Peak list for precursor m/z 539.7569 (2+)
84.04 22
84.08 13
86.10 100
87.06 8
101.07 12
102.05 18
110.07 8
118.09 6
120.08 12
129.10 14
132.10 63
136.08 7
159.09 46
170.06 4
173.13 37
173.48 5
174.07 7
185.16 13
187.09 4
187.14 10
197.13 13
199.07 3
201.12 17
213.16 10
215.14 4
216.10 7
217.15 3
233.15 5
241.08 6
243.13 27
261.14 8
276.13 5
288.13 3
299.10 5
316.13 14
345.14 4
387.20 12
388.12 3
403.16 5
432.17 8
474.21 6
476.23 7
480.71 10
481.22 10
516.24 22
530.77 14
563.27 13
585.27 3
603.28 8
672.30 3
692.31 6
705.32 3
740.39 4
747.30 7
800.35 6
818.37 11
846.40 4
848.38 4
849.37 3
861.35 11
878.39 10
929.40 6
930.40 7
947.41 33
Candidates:
* SLWESSQEL, probability 0.99
Chemical formula: C47H71N11O18
Monoisotopic mass: 1077.4979 Da
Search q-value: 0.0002
Organism: Homo sapiens
Neutral mass: 1077.499 Da
Order taken from the database: S1-L2, S6-Q7
Fragment annotation:
mz,ion
132.10,y1+
261.14,y2+
476.23,y4+
563.27,y5+
692.31,y6+
878.39,y7+
201.12,b2+
387.20,b3+
516.24,b4+
603.28,b5+
818.37,b7+
947.41,b8+
243.13,y2-H2O+
861.35,y7-NH3+
585.27,b5-H2O+
672.30,b6-H2O+
800.35,b7-H2O+
929.40,b8-H2O+
173.13,a2+
216.10,int SQ
288.13,int WE-CO
316.13,int WE
345.14,int SQE
403.16,int WES
432.17,int ESSQ
84.04,imm(E-H2O)
86.10,imm(L/I)
101.07,imm(Q)
102.05,imm(E)
159.09,imm(W)

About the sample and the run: The sample originates from Homo sapiens. Recorded for this sample: run type: fraction series; strain: SK-N-MC expressing HLA-A*02:01; material: cells; health: Ewing sarcoma; treatment: interferon gamma; dose: 100 IU/mL; time: 24 h; extract: HLA class I peptides (bb7.2 immunoprecipitation); fraction: 1. Peptides analyzed as is, no protease digest. MS/MS on Orbitrap Fusion, fragmentation by HCD.